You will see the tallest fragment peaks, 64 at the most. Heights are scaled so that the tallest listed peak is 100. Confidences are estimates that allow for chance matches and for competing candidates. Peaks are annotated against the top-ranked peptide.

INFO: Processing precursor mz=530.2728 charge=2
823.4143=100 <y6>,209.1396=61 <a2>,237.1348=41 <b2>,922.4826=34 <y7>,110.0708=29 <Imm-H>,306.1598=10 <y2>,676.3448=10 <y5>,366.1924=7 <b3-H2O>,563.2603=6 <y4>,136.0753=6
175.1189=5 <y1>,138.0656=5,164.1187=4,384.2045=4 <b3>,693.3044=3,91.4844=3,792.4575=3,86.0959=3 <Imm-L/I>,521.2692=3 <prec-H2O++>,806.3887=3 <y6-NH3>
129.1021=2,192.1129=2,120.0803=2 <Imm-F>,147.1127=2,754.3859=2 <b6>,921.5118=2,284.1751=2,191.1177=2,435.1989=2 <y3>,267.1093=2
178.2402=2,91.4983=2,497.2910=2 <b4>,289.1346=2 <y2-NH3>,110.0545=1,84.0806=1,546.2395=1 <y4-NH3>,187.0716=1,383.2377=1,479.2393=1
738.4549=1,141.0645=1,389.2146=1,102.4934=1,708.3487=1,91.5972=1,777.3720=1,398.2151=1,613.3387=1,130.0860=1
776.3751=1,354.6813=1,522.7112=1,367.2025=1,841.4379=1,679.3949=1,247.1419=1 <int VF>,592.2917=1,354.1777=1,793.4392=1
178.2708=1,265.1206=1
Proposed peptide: HVFIQEMR
Match confidence: confident, 99%
Elemental formula: C47H74N14O12S
Calculated mass: 1058.5331 Da
Precursor mass error: -2.0 ppm
Backbone bonds with an ion: 7 of 7
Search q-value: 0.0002
Neutral mass: 1058.531 Da

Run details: Recorded for this sample: organism: Saccharomyces cerevisiae. The protein sample was treated with trypsin for digestion. These are HCD spectra.